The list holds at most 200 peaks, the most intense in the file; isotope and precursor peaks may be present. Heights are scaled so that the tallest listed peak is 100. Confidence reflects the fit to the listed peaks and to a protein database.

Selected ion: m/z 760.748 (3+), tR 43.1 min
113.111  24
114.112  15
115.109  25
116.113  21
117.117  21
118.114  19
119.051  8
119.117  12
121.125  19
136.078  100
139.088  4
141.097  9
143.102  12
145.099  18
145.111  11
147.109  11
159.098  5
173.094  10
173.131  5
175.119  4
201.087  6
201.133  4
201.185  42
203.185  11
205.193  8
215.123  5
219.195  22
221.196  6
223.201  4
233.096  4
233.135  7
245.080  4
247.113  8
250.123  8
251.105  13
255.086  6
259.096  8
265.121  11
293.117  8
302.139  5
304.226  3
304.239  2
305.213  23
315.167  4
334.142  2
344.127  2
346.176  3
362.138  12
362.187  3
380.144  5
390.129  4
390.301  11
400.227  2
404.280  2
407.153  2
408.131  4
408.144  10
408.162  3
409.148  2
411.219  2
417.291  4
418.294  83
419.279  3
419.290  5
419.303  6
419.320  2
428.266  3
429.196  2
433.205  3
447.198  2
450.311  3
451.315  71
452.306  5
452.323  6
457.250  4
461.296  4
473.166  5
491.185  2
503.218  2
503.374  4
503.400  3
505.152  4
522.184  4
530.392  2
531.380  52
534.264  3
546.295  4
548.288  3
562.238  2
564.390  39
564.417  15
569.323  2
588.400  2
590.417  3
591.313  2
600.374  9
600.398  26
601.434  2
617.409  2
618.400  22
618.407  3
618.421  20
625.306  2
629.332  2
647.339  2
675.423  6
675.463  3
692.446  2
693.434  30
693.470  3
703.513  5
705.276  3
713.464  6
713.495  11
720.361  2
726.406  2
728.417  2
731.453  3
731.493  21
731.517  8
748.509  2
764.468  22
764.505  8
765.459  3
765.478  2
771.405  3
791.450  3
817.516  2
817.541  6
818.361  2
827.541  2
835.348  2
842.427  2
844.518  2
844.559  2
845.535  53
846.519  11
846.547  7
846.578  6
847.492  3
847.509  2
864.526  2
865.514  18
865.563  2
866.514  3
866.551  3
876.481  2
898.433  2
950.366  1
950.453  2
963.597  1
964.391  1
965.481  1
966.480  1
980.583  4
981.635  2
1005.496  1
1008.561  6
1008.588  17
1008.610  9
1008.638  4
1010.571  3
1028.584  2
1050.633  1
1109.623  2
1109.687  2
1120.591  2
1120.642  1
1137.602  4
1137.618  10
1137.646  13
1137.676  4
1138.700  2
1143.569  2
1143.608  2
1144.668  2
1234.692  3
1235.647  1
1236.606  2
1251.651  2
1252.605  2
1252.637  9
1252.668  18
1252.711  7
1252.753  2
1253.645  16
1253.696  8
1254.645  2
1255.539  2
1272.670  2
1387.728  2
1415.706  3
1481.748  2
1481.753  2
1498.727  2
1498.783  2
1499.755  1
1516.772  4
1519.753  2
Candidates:
1. [+304.2054]-ILSLNYEDYTAEIK[+304.2054] - high, 99%
Backbone bonds with an ion: 13 of 13
Species: Arachis hypogaea
Order not fixed by the main ion series: none
Fragment matches: reporter = 113.111; reporter = 114.112; reporter = 115.109; reporter = 116.113; reporter = 117.117; reporter = 118.114; reporter = 119.117; immonium Y = 136.078; int AE = 201.087; tag ion = 305.213; int SLN = 315.167; int DYT = 380.144; a1 = 390.301; int NYE = 407.153; b1 = 418.294; y1 = 451.315; a2 = 503.374; b2 = 531.380; y2 = 564.390; a3 = 590.417; b3-H2O = 600.398; b3 = 618.421; y3-H2O = 675.423; y3 = 693.434; b4-H2O = 713.495; b4 = 731.493; y4 = 764.468; y4 iso1 = 765.478; a5 = 817.541; b5-H2O = 827.541; b5 = 845.535; y5-H2O = 847.509; y5 = 865.514; y5 iso1 = 866.514; b6 = 1008.610; y6-H2O = 1010.571; y6 = 1028.584; b7-NH3 = 1120.591; b7 = 1137.646; y7 = 1143.608; b8-NH3 = 1235.647; b8 = 1252.668; y8 = 1272.670; a9 = 1387.728; b9 = 1415.706; b10-H2O = 1498.783; b10-NH3 = 1499.755; b10 = 1516.772

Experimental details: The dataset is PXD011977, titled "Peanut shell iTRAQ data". The sample under study is from Arachis hypogaea. The digesting enzyme was trypsin. Mass spectrometer used: TripleTOF 5600.